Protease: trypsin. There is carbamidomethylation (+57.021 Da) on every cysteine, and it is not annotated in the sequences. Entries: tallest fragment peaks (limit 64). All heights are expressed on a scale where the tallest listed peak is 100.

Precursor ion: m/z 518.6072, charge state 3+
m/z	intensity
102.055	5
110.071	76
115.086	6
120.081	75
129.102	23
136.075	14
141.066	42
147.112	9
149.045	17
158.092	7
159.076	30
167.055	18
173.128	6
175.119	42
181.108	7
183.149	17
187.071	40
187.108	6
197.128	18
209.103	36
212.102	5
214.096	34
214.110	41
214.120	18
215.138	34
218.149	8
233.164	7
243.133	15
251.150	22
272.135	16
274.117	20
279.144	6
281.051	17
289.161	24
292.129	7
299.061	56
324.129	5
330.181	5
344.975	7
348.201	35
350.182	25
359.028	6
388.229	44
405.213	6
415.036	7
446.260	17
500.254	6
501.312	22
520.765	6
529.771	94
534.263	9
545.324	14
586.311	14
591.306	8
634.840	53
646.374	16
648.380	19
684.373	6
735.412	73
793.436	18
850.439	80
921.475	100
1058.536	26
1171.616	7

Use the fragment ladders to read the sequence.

In neutral form, the 3+ precursor at m/z 518.6072 has a mass of 1552.800 Da.

Stepping through the y ions from the C-terminus, beginning from water plus a proton (19.018):
y1 175.119: +156.101 = R
y2 289.161: +114.042 = N
y3 388.229: +99.068 = V
y4 501.312: +113.083 = L/I
y5 648.380: +147.068 = F
y6 735.412: +87.032 = S
y7 850.439: +115.027 = a mass that would fit D
y8 921.475: +71.036 = A
y9 1058.536: +137.061 = H
y10 1171.616: +113.080 = L/I
From the last y ion up to MH+: 382.19 = an unread stretch

What the steps support is {382.19}LHA{115.027}SFLVNR; they leave the rest open. Mass does not tell L from I, so L stands for either.

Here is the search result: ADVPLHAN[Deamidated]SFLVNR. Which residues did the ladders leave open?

ADVP accounts for the 382.19 gap (calc. 382.185).
N[Deamidated] accounts for the 115.027 gap (calc. 115.027).
Calculated mass 1552.800 Da; observed 1552.800 Da.

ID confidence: very high
Fragment ions: 921.475 = y8, 529.771 = y9 2+, 850.439 = y7, 110.071 = imm H, 120.081 = imm F, 735.412 = y6, 634.840 = y11 2+, 388.229 = y3, 175.119 = y1, 187.071 = b2, 209.103 = int HA, 348.201 = int PLH, 159.076 = a2, 1058.536 = y9, 289.161 = y2, 501.312 = y4, 251.150 = int LH, 648.380 = y5, 197.128 = int VP, 214.120 = int VN, 272.135 = y2-NH3, 586.311 = y10 2+, 534.263 = int PLHAN[Deamidated], 181.108 = int HA-CO, 1171.616 = y10, 158.092 = y1-NH3, 520.765 = y9-H2O 2+, 684.373 = y12 2+, 324.129 = int HAN[Deamidated]